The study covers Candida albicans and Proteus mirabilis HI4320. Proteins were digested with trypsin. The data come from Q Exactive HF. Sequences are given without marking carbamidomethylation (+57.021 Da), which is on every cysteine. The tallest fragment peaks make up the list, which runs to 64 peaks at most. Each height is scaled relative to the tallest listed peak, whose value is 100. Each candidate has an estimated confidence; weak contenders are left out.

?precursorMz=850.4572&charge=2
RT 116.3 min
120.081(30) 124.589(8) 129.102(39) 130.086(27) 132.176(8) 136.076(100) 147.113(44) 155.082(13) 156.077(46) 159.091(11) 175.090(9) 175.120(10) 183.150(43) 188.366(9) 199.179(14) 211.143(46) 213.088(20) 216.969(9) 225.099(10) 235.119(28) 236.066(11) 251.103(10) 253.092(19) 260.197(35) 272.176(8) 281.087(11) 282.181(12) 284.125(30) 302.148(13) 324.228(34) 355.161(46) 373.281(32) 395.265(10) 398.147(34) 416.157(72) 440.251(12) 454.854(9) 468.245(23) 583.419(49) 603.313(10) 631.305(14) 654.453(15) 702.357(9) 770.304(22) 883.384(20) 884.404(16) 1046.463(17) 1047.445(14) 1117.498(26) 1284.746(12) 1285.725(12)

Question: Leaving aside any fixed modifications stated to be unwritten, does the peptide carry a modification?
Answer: Negative.

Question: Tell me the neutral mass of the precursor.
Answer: Neutral mass = 2 × (m/z − 1.00728) = 1698.900 Da.

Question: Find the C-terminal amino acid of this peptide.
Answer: Lysine, i.e. K.

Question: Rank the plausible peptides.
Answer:
  YDHPGEAIYAPLLLK, probability 99%

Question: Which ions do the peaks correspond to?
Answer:
m/z 129.10: y1-H2O
m/z 130.09: y1-NH3
m/z 136.08: imm. Y
m/z 147.11: y1
m/z 155.08: internal-PG
m/z 183.15: internal-PL-CO
m/z 211.14: internal-PL
m/z 225.10: internal-DH-CO
m/z 235.12: internal-HP
m/z 251.10: a2
m/z 253.09: internal-DH
m/z 260.20: y2
m/z 282.18: internal-APL
m/z 284.13: internal-PGE
m/z 324.23: internal-PLL
m/z 355.16: internal-PGEA
m/z 373.28: y3
m/z 395.27: internal-APLL
m/z 398.15: b3-H2O
m/z 416.16: b3
m/z 468.25: internal-PGEAI
m/z 583.42: y5
m/z 631.31: internal-PGEAIY
m/z 654.45: y6
m/z 770.30: b7
m/z 883.38: b8
m/z 1046.46: b9
m/z 1117.50: b10
m/z 1284.75: y12